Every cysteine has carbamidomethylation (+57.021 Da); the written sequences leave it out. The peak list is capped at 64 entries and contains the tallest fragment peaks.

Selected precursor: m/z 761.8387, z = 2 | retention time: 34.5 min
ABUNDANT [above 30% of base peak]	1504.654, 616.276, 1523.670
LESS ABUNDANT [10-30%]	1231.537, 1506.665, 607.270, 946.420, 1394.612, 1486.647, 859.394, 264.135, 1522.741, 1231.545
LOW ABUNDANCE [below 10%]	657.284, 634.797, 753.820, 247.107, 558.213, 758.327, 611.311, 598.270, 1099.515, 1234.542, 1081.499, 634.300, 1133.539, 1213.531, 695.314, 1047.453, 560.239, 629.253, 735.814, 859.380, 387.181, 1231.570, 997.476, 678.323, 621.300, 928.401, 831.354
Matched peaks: 264.135 a2; 558.213 y5; 560.239 b5-NH3; 607.270 y12-H2O++; 616.276 y12++; 657.284 y6; 695.314 b13++; 758.327 y7; 859.380 y8; 928.401 y9-H2O; 946.420 y9; 1047.453 y10; 1213.531 y12-H2O; 1231.545 y12; 1394.612 y13
First choice: QYPSTSTTVEGHTD (99%)
Mods: none
Molecular formula: C63H95N17O27
Theoretical neutral mass: 1521.6583 Da
Share of listed intensity explained: 35%
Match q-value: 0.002
Peptide ends: one end was not made by the enzyme
Order not shown by the fragments: P3-S4, E10-T13

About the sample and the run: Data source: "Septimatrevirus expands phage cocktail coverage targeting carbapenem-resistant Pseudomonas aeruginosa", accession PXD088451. Septimatrevirus and Pbunavirus phages were isolated and characterized for host range against carbapenem-resistant Pseudomonas aeruginosa, cytotoxicity and cocktail stability. Proteomics was used to characterize a purified phage preparation (virion proteins); a single run is deposited. Proteins were subjected to digestion with trypsin. Source instrument: timsTOF HT.